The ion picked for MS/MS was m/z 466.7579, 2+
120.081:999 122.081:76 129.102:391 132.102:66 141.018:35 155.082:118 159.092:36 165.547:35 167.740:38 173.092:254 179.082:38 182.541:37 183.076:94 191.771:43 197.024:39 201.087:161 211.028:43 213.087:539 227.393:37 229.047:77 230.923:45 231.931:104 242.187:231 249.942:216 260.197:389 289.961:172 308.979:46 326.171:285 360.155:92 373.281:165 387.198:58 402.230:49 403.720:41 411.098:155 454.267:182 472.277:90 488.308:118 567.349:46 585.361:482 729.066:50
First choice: EAFPDLKL (prob. 0.99)
Mass error: -0.3 ppm
Matched intensity: 66%
From protein: Nucleolar protein 56 (nol-56, Q21276)
Measured neutral mass: 931.501 Da
Specificity: one end was not made by the enzyme
Peak labels:
ion	m/z
y1 +L	132.102
y2 +K	260.197
y3 +L	373.281
y4 +D	488.308
y5 +P	585.361
b2 +EA	201.087
y2-18	242.187
y5-18	567.349
b2-18	183.076
a2	173.092
internal PD	213.087
internal PDL	326.171
internal FPD	360.155
internal PDLK	454.267
imm. F	120.081

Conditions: Source organism: Caenorhabditis elegans. The digestion used chymotrypsin.